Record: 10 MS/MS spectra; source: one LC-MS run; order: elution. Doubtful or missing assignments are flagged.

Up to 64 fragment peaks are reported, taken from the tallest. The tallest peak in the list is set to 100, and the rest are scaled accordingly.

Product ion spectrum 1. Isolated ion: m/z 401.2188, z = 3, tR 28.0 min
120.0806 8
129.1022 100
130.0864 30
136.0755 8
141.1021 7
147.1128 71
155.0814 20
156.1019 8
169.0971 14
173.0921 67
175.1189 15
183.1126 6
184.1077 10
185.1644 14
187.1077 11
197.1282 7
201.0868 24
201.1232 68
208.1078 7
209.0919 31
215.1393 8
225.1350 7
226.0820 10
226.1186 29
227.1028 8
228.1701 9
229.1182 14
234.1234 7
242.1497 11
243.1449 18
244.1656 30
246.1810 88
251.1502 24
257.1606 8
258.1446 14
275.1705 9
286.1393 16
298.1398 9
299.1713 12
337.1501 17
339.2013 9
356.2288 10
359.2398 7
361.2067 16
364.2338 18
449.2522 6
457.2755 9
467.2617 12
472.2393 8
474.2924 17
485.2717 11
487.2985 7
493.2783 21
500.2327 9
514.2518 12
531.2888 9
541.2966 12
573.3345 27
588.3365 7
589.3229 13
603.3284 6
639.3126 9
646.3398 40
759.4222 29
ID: AENKIGDIDVK
Confidence in the match: 99%
Elemental formula: C51H88N14O19; Calculated mass: 1200.6350 Da; Share of listed intensity explained: 45%; Bond coverage: 8 of 10; Residues the ladder does not order: A1-E2, N3-K4
Fragment annotation:
- 129.1022: y1-H2O
- 246.1810: y2
- 147.1128: y1
- 173.0921: a2
- 646.3398: y6
- 130.0864: y1-NH3
- 759.4222: y7
- 201.0868: b2
- 474.2924: y4
- 361.2067: y3
- 286.1393: internal IGD
- 589.3229: y5
- 485.2717: internal ENKI
- 356.2288: internal NKI
- 228.1701: y2-H2O

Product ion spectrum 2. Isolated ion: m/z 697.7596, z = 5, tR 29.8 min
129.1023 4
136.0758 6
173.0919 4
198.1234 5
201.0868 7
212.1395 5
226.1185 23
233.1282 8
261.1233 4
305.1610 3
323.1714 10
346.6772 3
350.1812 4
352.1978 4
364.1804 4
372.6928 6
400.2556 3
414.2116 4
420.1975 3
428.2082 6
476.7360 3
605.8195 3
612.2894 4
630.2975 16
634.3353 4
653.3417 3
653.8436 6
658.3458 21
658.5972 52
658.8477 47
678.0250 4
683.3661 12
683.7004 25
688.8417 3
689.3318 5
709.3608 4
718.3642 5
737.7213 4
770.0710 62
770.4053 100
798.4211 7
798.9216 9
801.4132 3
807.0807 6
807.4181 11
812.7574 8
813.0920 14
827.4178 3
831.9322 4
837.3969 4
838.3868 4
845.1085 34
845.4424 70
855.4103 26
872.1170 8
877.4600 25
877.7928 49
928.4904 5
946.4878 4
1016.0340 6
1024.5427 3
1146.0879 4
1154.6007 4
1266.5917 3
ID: KHNSYPQPPQPYPAQRPPGPRYPPYTTPPR
Confidence in the match: 90%
Elemental formula: C161H234N46O42; Calculated mass: 3483.7589 Da; Share of listed intensity explained: 65%; Bond coverage: 10 of 29; Source protein: Kinesin-like protein KIF1C (KIF1C, O43896); Protein positions: 1057-1086; Residues the ladder does not order: K1-Y5, P13-R16, P17-Y22, P23-R30
Fragment annotation:
- 770.4053: y20 3+ isotope
- 845.4424: y22 3+ isotope
- 770.0710: y20 3+
- 877.7928: y23 3+ isotope
- 845.1085: y22 3+
- 855.4103: b7
- 683.7004: y18 3+ isotope
- 877.4600: y23 3+
- 630.2975: b5
- 813.0920: y21 3+ isotope
- 683.3661: y18 3+
- 323.1714: internal PQP
- 798.9216: y14 2+ isotope
- 812.7574: y21 3+
- 798.4211: y14 2+
- 428.2082: b7 2+
- 136.0758: immonium Y
- 1016.0340: y18-NH3 2+
- 928.4904: y8
- 612.2894: b5-H2O
- 837.3969: b7-H2O
- 737.7213: y19 3+
- 838.3868: b7-NH3
- 1146.0879: y20-NH3 2+
- 1154.6007: y20 2+
- 352.1978: y3-NH3
- 364.1804: b6 2+
- 1024.5427: y18 2+
- 476.7360: b8 2+
- 827.4178: a7

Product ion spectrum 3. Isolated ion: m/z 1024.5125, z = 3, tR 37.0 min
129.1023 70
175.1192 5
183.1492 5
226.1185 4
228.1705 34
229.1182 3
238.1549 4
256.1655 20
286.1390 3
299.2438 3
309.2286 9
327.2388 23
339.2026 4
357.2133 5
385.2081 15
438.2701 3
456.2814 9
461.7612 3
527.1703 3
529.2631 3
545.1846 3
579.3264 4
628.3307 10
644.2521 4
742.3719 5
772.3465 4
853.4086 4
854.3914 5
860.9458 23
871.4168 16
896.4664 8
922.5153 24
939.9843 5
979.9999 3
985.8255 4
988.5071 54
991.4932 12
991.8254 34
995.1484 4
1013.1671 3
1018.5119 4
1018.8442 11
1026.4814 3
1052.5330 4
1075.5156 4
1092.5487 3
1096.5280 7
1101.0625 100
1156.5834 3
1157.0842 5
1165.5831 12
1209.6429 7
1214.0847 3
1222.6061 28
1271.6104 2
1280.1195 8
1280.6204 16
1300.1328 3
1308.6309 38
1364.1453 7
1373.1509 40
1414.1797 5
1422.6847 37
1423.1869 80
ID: VKVEGDNEPQPSAPREEGMVPFVFVGTR
Confidence in the match: 99%
Elemental formula: C135H211N37O43S; Calculated mass: 3070.5182 Da; Share of listed intensity explained: 83%; Bond coverage: 17 of 27; Residues the ladder does not order: P14-E17, G18-V20, P21-V23, F24-T27
Fragment annotation:
- 1101.0625: y20 2+
- 1423.1869: y26 2+ isotope
- 988.5071: y18 2+
- 1373.1509: y25 2+
- 1308.6309: y24 2+
- 1422.6847: y26 2+
- 991.8254: y27 3+ isotope
- 228.1705: b2
- 1222.6061: y22 2+
- 922.5153: y8
- 860.9458: y15 2+
- 327.2388: b3
- 1280.6204: b12
- 871.4168: b8
- 991.4932: y27 3+
- 1165.5831: y21 2+
- 1018.8442: prec-NH3 3+
- 628.3307: b6
- 456.2814: b4
- 309.2286: b3-H2O
- 1280.1195: y23 2+
- 896.4664: y16 2+
- 1096.5280: b10
- 1364.1453: y25-H2O 2+
- 1209.6429: y11
- 357.2133: internal KVE
- 1157.0842: y21-H2O 2+ isotope
- 175.1192: y1
- 1414.1797: y26-NH3 2+
- 854.3914: b8-NH3
- 742.3719: b7
- 939.9843: y17 2+
- 1052.5330: y19 2+
- 339.2026: internal KVE-H2O
- 1075.5156: b20 2+
- 226.1185: internal PQ
- 1018.5119: prec-H2O 3+
- 579.3264: y5
- 853.4086: b8-H2O
- 229.1182: internal VE
- 286.1390: internal VEG
- 461.7612: y8 2+
- 1092.5487: y20-NH3 2+
- 979.9999: y18-NH3 2+
- 1214.0847: y22-NH3 2+
- 299.2438: a3
- 1156.5834: y21-H2O 2+
- 438.2701: b4-H2O
- 1271.6104: y23-NH3 2+

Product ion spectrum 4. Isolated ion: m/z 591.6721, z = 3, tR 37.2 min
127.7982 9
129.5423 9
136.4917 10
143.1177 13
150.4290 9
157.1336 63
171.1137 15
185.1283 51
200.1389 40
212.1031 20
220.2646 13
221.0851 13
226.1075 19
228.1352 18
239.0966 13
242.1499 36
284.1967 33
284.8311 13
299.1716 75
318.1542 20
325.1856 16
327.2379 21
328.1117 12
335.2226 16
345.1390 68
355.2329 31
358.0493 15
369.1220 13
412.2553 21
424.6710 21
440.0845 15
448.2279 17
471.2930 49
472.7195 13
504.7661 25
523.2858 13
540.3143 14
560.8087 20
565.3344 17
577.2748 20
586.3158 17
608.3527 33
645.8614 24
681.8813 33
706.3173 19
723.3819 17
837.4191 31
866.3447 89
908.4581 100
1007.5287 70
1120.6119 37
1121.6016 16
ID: QVAVVRLQAWYRGAR
Confidence in the match: 40%
Fragment annotation:
- 299.1716: b3
- 1007.5287: y8
- 200.1389: a2
- 1120.6119: y9
- 560.8087: y9 2+
- 228.1352: b2

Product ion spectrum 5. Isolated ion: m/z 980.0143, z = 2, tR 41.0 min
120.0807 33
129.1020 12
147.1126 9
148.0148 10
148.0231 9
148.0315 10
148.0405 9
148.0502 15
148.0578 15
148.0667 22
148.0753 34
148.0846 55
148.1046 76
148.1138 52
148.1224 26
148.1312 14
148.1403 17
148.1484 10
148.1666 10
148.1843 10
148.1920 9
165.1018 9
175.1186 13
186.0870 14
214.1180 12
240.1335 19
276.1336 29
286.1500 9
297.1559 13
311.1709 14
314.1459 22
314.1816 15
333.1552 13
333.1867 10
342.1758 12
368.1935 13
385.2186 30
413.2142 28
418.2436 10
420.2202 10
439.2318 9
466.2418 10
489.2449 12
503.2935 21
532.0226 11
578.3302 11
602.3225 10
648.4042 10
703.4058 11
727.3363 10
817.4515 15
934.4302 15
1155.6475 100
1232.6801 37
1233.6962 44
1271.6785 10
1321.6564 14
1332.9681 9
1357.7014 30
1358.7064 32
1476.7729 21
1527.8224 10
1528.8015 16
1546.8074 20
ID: GVFQGISDPQINSLSQLR
Confidence in the match: 85%
Elemental formula: C85H139N25O28; Calculated mass: 1958.0221 Da; Share of listed intensity explained: 27%; Bond coverage: 8 of 17; Residues the ladder does not order: G1-Q4, S7-D8, P9-I11, S13-L14, S15-L17
Fragment annotation:
- 1155.6475: y10
- 120.0807: immonium F
- 1358.7064: y12 isotope
- 1357.7014: y12
- 503.2935: y4
- 817.4515: y7
- 175.1186: y1
- 333.1552: internal FQG
- 129.1020: a2
- 489.2449: b5
- 578.3302: y10 2+
- 703.4058: y6
- 1527.8224: y14
- 602.3225: b6
- 286.1500: b3-H2O

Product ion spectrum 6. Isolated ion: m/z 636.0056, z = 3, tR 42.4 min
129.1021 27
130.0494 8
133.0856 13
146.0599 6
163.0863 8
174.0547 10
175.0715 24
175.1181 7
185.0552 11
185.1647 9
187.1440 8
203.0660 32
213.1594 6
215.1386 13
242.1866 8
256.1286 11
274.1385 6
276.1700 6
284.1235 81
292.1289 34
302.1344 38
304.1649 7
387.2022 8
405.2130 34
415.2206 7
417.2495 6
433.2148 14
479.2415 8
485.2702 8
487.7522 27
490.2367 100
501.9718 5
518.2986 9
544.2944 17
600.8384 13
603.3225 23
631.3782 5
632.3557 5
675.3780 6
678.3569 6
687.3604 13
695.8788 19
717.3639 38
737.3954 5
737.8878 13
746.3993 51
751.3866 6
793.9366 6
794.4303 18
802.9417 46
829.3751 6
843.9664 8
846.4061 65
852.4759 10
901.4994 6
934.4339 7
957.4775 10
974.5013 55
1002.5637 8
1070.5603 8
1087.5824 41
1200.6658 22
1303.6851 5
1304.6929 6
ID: LQSLFETIQEREKER
Confidence in the match: 35%
Fragment annotation:
- 974.5013: y7
- 1087.5824: y8
- 487.7522: y7 2+
- 544.2944: y8 2+
- 737.8878: b12 2+
- 957.4775: y7-NH3
- 1070.5603: y8-NH3
- 479.2415: y7-NH3 2+
- 304.1649: y2
- 175.1181: y1
Further peaks fit a co-eluting peptide: DSVLTWLLKENLGGNSR (3+), giving b2 203.0660, b3 302.1344, b4 415.2206, y4 433.2148, y5 490.2367, y6 603.3225, y7 717.3639, y8 846.4061, y11 1200.6658

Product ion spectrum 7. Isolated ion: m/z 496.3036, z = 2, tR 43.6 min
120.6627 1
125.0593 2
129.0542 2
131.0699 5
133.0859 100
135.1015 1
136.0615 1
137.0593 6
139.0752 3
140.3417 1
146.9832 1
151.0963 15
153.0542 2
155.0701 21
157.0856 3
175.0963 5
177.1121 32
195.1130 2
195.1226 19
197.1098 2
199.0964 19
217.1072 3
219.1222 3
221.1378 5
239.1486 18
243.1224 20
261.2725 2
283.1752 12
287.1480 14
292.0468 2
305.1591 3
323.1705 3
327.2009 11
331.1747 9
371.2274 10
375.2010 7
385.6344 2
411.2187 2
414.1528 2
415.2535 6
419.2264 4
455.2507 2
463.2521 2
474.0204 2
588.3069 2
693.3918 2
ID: unidentified

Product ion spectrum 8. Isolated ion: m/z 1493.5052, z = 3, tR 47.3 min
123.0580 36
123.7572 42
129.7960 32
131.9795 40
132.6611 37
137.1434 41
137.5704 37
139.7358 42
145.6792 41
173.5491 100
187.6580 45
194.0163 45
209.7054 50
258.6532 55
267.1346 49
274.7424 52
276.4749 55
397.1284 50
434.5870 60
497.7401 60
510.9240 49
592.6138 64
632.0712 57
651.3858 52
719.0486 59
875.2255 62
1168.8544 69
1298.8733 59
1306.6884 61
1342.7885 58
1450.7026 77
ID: unknown

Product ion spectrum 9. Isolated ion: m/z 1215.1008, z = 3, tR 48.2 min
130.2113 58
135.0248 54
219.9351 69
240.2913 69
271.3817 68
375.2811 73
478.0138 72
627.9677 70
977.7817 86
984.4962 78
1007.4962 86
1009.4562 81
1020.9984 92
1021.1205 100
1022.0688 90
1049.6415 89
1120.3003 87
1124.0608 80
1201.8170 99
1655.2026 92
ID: none found

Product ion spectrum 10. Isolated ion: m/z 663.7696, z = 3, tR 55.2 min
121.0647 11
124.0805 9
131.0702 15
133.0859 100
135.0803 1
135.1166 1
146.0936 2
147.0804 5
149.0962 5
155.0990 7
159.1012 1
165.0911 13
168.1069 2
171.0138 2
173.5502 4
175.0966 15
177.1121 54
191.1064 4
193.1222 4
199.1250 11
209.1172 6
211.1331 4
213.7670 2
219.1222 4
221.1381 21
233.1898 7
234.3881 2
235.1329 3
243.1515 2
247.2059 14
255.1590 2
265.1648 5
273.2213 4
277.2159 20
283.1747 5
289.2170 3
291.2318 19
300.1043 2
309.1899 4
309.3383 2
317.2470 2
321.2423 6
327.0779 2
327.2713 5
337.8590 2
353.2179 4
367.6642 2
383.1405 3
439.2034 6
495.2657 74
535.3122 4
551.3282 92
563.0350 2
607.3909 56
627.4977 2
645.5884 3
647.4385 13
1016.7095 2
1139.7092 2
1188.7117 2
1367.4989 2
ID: unknown

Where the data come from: The protease here was trypsin. The experiment used Orbitrap Fusion as its mass spectrometer.